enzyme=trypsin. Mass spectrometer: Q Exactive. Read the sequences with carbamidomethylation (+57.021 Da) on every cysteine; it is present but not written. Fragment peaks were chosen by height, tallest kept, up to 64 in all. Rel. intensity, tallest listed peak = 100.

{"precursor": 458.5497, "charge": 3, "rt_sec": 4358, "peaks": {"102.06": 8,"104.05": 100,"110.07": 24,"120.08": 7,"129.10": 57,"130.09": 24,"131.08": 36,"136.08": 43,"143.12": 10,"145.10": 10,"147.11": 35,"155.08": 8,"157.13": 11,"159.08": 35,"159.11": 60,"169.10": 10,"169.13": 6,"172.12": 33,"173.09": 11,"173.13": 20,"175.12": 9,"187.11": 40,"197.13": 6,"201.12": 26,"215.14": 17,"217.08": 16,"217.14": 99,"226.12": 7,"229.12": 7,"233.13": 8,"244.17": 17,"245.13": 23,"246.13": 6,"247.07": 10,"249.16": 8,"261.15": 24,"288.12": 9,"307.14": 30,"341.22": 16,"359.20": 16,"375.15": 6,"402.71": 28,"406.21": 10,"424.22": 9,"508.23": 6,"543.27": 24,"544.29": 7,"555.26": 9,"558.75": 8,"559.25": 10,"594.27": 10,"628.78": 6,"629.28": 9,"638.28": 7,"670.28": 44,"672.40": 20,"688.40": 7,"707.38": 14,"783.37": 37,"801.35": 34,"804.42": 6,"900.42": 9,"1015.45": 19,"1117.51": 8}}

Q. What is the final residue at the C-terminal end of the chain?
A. K (lysine).

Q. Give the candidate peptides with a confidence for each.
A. VSATDVEEHVCK
How sure: 99%

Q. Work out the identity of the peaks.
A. {"imm. E": 102.06, "imm. H": 110.07, "y1-H2O": 129.10, "y1-NH3": 130.09, "y1": 147.11, "a2": 159.11, "b2-H2O": 169.10, "b2": 187.11, "internal ATD": 288.12, "y2": 307.14, "internal SATD": 375.15, "y3": 406.21, "y8²⁺": 508.23, "y4": 543.27, "y9²⁺": 558.75, "y9²⁺ iso1": 559.25, "y10²⁺": 594.27, "y11-H2O²⁺": 628.78, "y11-NH3²⁺": 629.28, "y6": 801.35, "y7": 900.42, "y8": 1015.45}

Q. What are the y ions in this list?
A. y1, y2, y3, y4, y6, y7, y8, y9 and y10.